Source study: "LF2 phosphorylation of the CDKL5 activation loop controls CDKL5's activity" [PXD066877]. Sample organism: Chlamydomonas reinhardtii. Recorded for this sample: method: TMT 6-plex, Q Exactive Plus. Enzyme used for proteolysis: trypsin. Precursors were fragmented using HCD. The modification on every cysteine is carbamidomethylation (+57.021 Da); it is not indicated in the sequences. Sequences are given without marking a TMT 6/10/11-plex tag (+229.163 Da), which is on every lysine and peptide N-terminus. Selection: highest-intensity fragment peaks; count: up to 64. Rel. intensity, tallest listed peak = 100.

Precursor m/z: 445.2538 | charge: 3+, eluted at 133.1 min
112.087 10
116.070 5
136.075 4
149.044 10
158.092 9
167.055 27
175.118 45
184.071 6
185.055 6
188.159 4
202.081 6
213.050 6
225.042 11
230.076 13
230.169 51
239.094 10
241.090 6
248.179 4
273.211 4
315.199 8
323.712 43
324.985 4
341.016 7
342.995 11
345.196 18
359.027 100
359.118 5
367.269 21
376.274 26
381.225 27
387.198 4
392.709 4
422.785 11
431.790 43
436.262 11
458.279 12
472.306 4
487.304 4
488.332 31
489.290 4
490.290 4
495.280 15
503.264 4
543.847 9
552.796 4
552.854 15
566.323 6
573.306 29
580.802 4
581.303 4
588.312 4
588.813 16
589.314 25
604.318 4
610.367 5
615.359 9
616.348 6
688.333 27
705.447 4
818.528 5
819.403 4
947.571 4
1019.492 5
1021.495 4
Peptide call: DLDDNKR, very high
Modified residues: only the fixed ones; Molecular formula: C50[13C]8H98N14[15N]2O19; Monoisotopic mass: 1332.7403 Da; Mass error: -0.6 ppm; Matched intensity: 35%; Bond coverage: 5 of 6; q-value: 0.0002; Protein: Uncharacterized protein (CHLRE_09g395769v5, A0A2K3DEL0); Position in protein: 2221-2227; Organism: Chlamydomonas reinhardtii; Measured neutral mass: 1332.740 Da
Peaks accounted for:
175.118 → y1
323.712 → y3++
381.225 → y4++
495.280 → y6++
345.196 → b1
458.279 → b2
573.306 → b3
688.333 → b4
158.092 → y1-NH3
315.199 → y3-NH3++
112.087 → R-NH3 immonium
230.169 → intact tag